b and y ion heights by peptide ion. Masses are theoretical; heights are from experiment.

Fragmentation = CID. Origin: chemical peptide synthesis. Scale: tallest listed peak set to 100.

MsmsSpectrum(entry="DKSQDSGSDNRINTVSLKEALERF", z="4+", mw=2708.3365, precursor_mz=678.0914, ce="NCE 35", mz_array=np.array([226.119, 230.114, 244.129, 282.661, 298.168, 322.187, 331.143, 331.161, 335.862, 397.506, 397.896, 403.170, 431.578, 435.201, 446.748, 451.230, 459.220, 469.593, 473.215, 503.290, 506.897, 507.287, 517.705, 546.806, 559.321, 564.314, 574.247, 595.755, 596.340, 597.336, 606.626, 635.351, 635.678, 646.864, 649.324, 661.279, 664.688, 683.696, 692.338, 703.886, 709.319, 712.706, 716.017, 751.049, 753.712, 759.843, 760.428, 764.394, 793.735, 796.726, 805.332, 809.377, 822.745, 838.478, 848.760, 852.893, 865.444, 892.489, 895.500, 909.435, 920.359, 953.013, 973.482, 1005.573, 1034.402, 1038.004, 1068.556, 1073.522, 1092.605, 1126.069, 1191.673, 1272.636, 1292.721, 1303.587, 1406.764, 1417.630, 1518.678, 1519.848]), intensity_array=np.array([5, 1, 3, 1, 1, 3, 1, 1, 1, 1, 1, 1, 1, 1, 4, 4, 1, 1, 1, 2, 2, 2, 2, 4, 2, 7, 5, 7, 3, 48, 1, 13, 13, 3, 30, 3, 2, 1, 4, 2, 1, 33, 1, 14, 2, 5, 5, 26, 18, 1, 4, 6, 100, 3, 4, 6, 1, 7, 5, 9, 12, 1, 4, 2, 1, 1, 2, 1, 4, 2, 1, 1, 1, 1, 1, 1, 1, 1]), ion=["y3 2+", "b4 2+", "b2", "y4 2+", "y7 3+", "y2", "b6 2+", "b3", "y8 3+", "b11 3+", "y10 3+", "b8 2+", "y11 3+", "b12 3+", "y7 2+", "y3", "b4", "y12 3+", "b13 3+", "y8 2+", "b14 3+", "y13 3+", "b10 2+", "y9 2+", "y14 3+", "y4", "b5", "b11 2+", "y10 2+", "y15 3+", "b17 3+", "y5", "y16 3+", "y11 2+", "b18 3+", "b6", "y17 3+", "y18 3+", "b19 3+", "y12 2+", "b13 2+", "y19 3+", "b20 3+", "y20 3+", "b21 3+", "b14 2+", "y13 2+", "y6", "y21 3+", "b22 3+", "b8", "b15 2+", "y22 3+", "y14 2+", "b23 3+", "b16 2+", "y23 3+", "y7", "y15 2+", "b17 2+", "b9", "y16 2+", "b18 2+", "y8", "b10", "b19 2+", "y19 2+", "b20 2+", "y9", "y20 2+", "y10", "b23 2+", "y11", "b12", "y12", "b13", "b14", "y13"])

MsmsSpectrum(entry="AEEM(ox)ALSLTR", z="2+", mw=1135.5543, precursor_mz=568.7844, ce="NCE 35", mz_array=np.array([175.119, 201.087, 276.167, 295.187, 330.130, 389.251, 404.223, 468.745, 476.283, 477.165, 533.266, 548.202, 589.367, 660.404, 661.286, 748.318, 807.439, 861.402, 936.482, 962.450, 1065.525]), intensity_array=np.array([4, 9, 24, 1, 11, 29, 1, 41, 100, 33, 4, 18, 35, 29, 59, 13, 22, 11, 26, 7, 1]), ion=["y1", "b2", "y2", "y5 2+", "b3", "y3", "y7 2+", "y8 2+", "y4", "b4", "y9 2+", "b5", "y5", "y6", "b6", "b7", "y7", "b8", "y8", "b9", "y9"])

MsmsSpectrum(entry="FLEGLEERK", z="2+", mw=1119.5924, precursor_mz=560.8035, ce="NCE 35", mz_array=np.array([261.160, 281.153, 303.214, 337.695, 366.206, 390.202, 430.727, 432.257, 447.224, 487.269, 487.751, 674.383, 689.350, 731.405, 818.393, 860.447, 973.531, 974.494]), intensity_array=np.array([35, 1, 24, 2, 6, 8, 62, 29, 10, 24, 12, 14, 6, 89, 9, 100, 4, 11]), ion=["b2", "y4 2+", "y2", "y5 2+", "y6 2+", "b3", "y7 2+", "y3", "b4", "y8 2+", "b8 2+", "y5", "b6", "y6", "b7", "y7", "y8", "b8"])

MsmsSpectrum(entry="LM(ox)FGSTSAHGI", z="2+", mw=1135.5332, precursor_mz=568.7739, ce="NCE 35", mz_array=np.array([189.123, 242.629, 261.127, 293.153, 326.182, 365.180, 397.219, 408.195, 438.714, 465.217, 474.716, 484.251, 503.227, 512.232, 552.249, 585.299, 653.296, 672.331, 729.353, 740.328, 811.365, 876.421, 948.424, 1005.446, 1023.456]), intensity_array=np.array([1, 1, 26, 1, 4, 1, 3, 9, 2, 3, 9, 7, 8, 17, 2, 8, 1, 8, 29, 1, 1, 100, 1, 1, 2]), ion=["y2", "y5 2+", "b2", "y6 2+", "y3", "y8 2+", "y4", "b3", "y9 2+", "b4", "b9 2+", "y5", "b10 2+", "y10 2+", "b5", "y6", "b6", "y7", "y8", "b7", "b8", "y9", "b9", "b10", "y10"])